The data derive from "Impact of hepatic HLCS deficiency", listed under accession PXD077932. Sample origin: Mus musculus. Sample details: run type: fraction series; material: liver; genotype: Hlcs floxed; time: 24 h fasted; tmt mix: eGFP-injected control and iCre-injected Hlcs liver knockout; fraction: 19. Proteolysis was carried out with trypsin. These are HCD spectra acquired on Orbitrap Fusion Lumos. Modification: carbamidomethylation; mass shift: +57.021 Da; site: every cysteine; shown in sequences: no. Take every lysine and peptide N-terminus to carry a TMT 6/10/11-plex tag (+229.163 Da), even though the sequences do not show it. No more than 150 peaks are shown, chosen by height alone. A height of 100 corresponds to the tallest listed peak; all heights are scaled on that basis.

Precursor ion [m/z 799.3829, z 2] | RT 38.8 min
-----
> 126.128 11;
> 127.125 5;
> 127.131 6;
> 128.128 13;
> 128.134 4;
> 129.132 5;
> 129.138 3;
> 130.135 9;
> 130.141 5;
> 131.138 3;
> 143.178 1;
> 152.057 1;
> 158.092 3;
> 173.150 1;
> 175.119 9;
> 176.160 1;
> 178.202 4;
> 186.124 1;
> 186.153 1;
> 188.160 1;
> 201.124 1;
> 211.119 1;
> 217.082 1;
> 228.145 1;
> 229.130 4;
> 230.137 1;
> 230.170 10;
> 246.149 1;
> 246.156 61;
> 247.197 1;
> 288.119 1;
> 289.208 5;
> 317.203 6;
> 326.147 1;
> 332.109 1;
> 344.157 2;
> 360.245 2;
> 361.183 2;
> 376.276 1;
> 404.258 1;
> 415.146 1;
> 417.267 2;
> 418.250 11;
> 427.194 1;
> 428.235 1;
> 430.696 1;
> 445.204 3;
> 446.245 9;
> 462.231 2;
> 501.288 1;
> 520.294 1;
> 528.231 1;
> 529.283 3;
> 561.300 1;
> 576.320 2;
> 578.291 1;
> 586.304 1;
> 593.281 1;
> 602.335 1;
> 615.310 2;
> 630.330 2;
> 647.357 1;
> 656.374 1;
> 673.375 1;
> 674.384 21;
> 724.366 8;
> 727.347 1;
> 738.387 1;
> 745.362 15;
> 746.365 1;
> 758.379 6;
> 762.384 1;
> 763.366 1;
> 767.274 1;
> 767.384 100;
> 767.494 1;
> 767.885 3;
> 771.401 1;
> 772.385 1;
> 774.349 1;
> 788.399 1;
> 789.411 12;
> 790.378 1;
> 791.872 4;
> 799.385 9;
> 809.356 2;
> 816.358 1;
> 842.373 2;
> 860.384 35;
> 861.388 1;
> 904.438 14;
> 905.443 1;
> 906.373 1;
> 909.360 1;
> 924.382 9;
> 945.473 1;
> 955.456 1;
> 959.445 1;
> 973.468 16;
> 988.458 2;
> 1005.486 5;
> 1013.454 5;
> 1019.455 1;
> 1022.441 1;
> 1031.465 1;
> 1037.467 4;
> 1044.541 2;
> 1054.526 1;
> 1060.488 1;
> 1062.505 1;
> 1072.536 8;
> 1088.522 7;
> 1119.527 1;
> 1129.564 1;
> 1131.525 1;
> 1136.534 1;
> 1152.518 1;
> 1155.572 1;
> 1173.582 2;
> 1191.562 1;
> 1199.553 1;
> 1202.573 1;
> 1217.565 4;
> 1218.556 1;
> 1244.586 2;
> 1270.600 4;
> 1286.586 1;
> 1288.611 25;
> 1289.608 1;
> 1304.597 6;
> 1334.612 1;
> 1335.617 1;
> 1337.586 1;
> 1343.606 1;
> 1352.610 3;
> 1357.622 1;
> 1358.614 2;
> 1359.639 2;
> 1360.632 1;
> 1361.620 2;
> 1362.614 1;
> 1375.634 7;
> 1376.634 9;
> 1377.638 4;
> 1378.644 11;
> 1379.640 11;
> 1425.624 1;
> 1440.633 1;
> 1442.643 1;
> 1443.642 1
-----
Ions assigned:
126.13 → tag reporter
127.13 → tag reporter
127.13 → tag reporter
128.13 → tag reporter
128.13 → tag reporter
129.13 → tag reporter
129.14 → tag reporter
130.14 → tag reporter
130.14 → tag reporter
131.14 → tag reporter
158.09 → y1-NH3
175.12 → y1
228.15 → y2-H2O
229.13 → y2-NH3
230.17 → intact tag
246.16 → y2
288.12 → TDA internal
289.21 → a1
317.20 → b1
332.11 → TDD internal
344.16 → y3-NH3
361.18 → y3
418.25 → a2
428.24 → b2-H2O
445.20 → y4-NH3
446.25 → b2
462.23 → y4
529.28 → b3-CH4SO
561.30 → y5
593.28 → b3
630.33 → b4-CH4SO
656.37 → y6-H2O
674.38 → y6
745.36 → b5-CH4SO
746.37 → b5-CH4SO isotope
767.38 → prec-CH4SO++
767.89 → prec-CH4SO++ isotope
771.40 → y7-H2O
772.39 → y7-NH3
789.41 → y7
790.38 → prec-H2O++
799.39 → prec++
809.36 → b5
860.38 → b6-CH4SO
861.39 → b6-CH4SO isotope
904.44 → y8
905.44 → y8 isotope
906.37 → b6-H2O
924.38 → b6
973.47 → b7-CH4SO
988.46 → y9-NH3
1005.49 → y9
1019.46 → b7-H2O
1037.47 → b7
1072.54 → b8-CH4SO
1088.52 → y10-CH4SO
1136.53 → b8
1152.52 → y10
1173.58 → b9-CH4SO
1217.57 → y11-CH4SO
1288.61 → b10-CH4SO
1289.61 → b10-CH4SO isotope
1352.61 → b10
Peptide candidates:
1) SEM[Oxidation]TDDLVTDAR: near certain, 99%
Mods: oxidation on M3 | Elemental formula: C61[13C]4H109N16[15N]O27S | Share of listed intensity explained: 77% | Bond coverage: 11 of 11 | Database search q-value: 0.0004 | Source protein: FAD-linked sulfhydryl oxidase ALR (Gfer, P56213) | Position in protein: 25-36 | Organism: Mus musculus | Precursor neutral mass: 1596.751 Da